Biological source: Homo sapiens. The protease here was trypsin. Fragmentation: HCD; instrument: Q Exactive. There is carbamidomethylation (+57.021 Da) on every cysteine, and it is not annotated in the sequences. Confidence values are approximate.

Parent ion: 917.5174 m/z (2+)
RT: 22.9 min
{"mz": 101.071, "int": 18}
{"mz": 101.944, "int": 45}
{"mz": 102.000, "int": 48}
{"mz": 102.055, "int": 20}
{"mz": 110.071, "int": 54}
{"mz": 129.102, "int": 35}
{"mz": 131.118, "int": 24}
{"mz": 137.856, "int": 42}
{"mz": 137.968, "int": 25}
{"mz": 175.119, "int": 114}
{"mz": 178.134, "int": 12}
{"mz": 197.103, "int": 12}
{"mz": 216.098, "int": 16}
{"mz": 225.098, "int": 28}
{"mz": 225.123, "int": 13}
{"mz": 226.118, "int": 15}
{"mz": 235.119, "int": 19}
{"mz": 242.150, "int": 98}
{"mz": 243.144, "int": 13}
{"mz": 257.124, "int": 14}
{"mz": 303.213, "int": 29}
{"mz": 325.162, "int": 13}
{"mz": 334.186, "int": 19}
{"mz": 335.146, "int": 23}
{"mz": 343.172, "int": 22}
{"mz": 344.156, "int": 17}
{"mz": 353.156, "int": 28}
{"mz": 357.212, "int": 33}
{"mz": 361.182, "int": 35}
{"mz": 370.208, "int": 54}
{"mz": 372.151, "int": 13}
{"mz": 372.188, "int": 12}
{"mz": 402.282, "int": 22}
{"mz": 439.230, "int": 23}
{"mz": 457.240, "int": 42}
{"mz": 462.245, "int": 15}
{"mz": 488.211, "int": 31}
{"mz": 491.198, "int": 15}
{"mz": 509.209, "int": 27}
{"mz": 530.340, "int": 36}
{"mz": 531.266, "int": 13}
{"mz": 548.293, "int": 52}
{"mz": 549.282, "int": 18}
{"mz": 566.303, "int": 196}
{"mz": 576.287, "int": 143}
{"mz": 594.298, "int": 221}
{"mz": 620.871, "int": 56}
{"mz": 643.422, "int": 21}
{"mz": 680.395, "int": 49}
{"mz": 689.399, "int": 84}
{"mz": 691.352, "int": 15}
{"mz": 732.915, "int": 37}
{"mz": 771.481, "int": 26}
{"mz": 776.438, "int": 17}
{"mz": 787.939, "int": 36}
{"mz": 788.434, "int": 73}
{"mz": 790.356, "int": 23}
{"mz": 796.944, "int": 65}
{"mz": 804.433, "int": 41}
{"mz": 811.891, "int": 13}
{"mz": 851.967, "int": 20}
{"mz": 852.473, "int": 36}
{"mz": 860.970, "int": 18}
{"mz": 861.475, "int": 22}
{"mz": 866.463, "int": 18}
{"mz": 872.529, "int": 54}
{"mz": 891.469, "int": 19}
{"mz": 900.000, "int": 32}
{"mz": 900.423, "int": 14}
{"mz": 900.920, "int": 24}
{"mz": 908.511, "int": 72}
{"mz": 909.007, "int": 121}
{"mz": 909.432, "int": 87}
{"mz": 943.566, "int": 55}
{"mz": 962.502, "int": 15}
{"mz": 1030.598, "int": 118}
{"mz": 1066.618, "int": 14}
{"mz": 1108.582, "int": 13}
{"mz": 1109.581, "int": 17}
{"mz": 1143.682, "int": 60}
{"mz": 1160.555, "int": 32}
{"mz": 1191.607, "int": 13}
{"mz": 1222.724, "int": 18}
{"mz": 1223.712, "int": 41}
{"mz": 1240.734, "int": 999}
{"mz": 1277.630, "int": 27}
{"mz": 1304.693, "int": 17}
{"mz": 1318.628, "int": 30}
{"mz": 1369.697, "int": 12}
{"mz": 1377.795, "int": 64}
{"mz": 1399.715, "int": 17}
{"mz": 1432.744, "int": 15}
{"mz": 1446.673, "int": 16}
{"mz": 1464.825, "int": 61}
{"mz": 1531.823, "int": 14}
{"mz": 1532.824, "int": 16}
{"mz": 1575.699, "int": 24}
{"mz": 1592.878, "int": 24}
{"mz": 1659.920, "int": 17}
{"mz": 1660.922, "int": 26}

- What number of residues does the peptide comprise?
  A total of 16 residues.

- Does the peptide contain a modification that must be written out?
  Modifications to report: none.

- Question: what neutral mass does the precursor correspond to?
  The expression (m/z − 1.00728) × 2 evaluates to 1833.020 Da.

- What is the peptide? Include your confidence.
  LQQSHPLSATQIQVKR
Estimated confidence: almost certain, 99%
Alternative assignments: none close

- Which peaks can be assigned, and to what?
  101.071 is Imm-Q; 110.071 is Imm-H; 175.119 is y1; 197.103 is int. SH-CO; 216.098 is int. QS; 225.098 is int. SH; 225.123 is b2-NH3; 235.119 is int. HP; 242.150 is b2; 257.124 is int. QQ; 303.213 is y2; 335.146 is int. QSH-H2O; 344.156 is int. QQS; 353.156 is int. QSH; 370.208 is b3; 402.282 is y3; 439.230 is b4-H2O; 457.240 is b4; 530.340 is y4; 566.303 is a5; 576.287 is b5-H2O; 594.298 is b5; 620.871 is y11++; 643.422 is y5; 680.395 is y12-H2O++; 689.399 is y12++; 691.352 is b6; 732.915 is y13++; 771.481 is y6; 776.438 is a7; 787.939 is y14-H2O++; 788.434 is y14-NH3++; 796.944 is y14++; 804.433 is b7; 851.967 is y15-H2O++; 852.473 is y15-H2O++ M+1; 860.970 is y15++; 861.475 is y15++ M+1; 872.529 is y7; 891.469 is b8; 908.511 is prec-H2O++; 909.007 is prec-NH3++; 943.566 is y8; 962.502 is b9; 1030.598 is y9; 1143.682 is y10; 1191.607 is b11; 1222.724 is y11-H2O; 1223.712 is y11-NH3; 1240.734 is y11; 1304.693 is b12; 1377.795 is y12; 1432.744 is b13; 1464.825 is y13; 1531.823 is b14; 1532.824 is b14 M+1; 1592.878 is y14; 1659.920 is b15; 1660.922 is b15 M+1

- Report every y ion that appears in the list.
  y1, y2, y3, y4, y5, y6, y7, y8, y9, y10, y11, y12, y13, y14 and y15.

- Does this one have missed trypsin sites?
  1, on the C-terminal side of K15.

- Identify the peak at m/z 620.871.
  Peak m/z 620.871 -> y11++: the last 11 residues (PLSATQIQVKR), charge 2+.

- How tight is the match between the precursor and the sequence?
  Calculation gives m/z 917.5183, hence an error of -1.0 ppm.